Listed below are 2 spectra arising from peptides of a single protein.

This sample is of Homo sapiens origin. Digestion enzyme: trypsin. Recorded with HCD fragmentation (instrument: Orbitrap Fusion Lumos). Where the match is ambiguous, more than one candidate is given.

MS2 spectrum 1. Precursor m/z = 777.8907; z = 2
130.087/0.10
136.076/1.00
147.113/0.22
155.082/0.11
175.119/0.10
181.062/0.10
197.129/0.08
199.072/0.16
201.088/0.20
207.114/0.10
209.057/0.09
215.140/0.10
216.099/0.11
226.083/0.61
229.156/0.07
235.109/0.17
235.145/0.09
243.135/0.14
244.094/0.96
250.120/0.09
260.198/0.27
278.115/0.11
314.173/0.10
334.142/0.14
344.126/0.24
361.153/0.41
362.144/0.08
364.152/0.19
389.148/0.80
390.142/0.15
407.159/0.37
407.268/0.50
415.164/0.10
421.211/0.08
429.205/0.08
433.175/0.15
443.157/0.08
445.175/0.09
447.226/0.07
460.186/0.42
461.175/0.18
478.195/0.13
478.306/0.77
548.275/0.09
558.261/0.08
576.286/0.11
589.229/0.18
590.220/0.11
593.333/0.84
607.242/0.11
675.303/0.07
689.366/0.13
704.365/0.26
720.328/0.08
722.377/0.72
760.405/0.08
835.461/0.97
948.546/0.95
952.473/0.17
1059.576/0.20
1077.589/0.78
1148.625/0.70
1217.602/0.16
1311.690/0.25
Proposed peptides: {"ENYAELLEDAFLK": 0.99}
Identified fragments:
m/z 147.113: y1
m/z 260.198: y2
m/z 407.268: y3
m/z 478.306: y4
m/z 593.333: y5
m/z 722.377: y6
m/z 835.461: y7
m/z 948.546: y8
m/z 1077.589: y9
m/z 1148.625: y10
m/z 1311.690: y11
m/z 244.094: b2
m/z 407.159: b3
m/z 478.195: b4
m/z 607.242: b5
m/z 720.328: b6
m/z 130.087: y1-NH3
m/z 704.365: y6-H2O
m/z 1059.576: y9-H2O
m/z 226.083: b2-H2O
m/z 389.148: b3-H2O
m/z 460.186: b4-H2O
m/z 589.229: b5-H2O
m/z 216.099: a2
m/z 201.088: internal AE
m/z 207.114: internal YA-CO
m/z 215.140: internal EL-CO
m/z 235.109: internal YA
m/z 243.135: internal EL
m/z 250.120: internal NY-CO
m/z 278.115: internal NY
m/z 314.173: internal AEL
m/z 334.142: internal DAF
m/z 364.152: internal YAE
m/z 447.226: internal DAFL
m/z 136.076: immonium Y

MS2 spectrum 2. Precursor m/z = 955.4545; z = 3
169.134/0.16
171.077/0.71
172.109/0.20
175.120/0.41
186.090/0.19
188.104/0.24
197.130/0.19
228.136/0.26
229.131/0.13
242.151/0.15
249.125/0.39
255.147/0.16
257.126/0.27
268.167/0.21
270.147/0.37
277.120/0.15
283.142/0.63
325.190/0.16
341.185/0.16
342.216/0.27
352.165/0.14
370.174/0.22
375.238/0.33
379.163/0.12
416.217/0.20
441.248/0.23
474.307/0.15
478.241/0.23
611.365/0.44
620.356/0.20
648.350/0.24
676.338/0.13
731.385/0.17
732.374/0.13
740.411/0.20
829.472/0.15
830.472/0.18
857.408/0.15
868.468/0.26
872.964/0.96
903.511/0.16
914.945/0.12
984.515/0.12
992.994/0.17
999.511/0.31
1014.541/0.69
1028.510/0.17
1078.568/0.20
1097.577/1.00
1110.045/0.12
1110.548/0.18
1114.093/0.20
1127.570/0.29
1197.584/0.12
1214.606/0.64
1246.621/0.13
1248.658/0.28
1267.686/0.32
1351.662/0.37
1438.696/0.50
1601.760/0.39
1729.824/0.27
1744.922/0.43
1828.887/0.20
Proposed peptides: {"FEPGQSYAGVVQYSHSQMQEHVSLR": 0.99}
Identified fragments:
m/z 175.120: y1
m/z 375.238: y3
m/z 474.307: y4
m/z 611.365: y5
m/z 740.411: y6
m/z 868.468: y7
m/z 999.511: y8
m/z 1127.570: y9
m/z 1214.606: y10
m/z 1351.662: y11
m/z 676.338: y11++
m/z 1438.696: y12
m/z 1601.760: y13
m/z 1729.824: y14
m/z 1828.887: y15
m/z 914.945: y15++
m/z 992.994: y17++
m/z 1028.510: y18++
m/z 1110.045: y19++
m/z 277.120: b2
m/z 1110.548: y9-NH3
m/z 1197.584: y10-NH3
m/z 249.125: a2
m/z 228.136: internal AGV
m/z 283.142: internal PGQ
m/z 370.174: internal PGQS
m/z 379.163: internal QSY

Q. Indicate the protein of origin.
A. Collagen alpha-1(VI) chain (COL6A1, P12109).

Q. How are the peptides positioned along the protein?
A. FEPGQSYAGVVQYSHSQMQEHVSLR (653-677), ENYAELLEDAFLK (791-803).

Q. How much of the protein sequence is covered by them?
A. Out of 1028 residues, 38; that is 4%.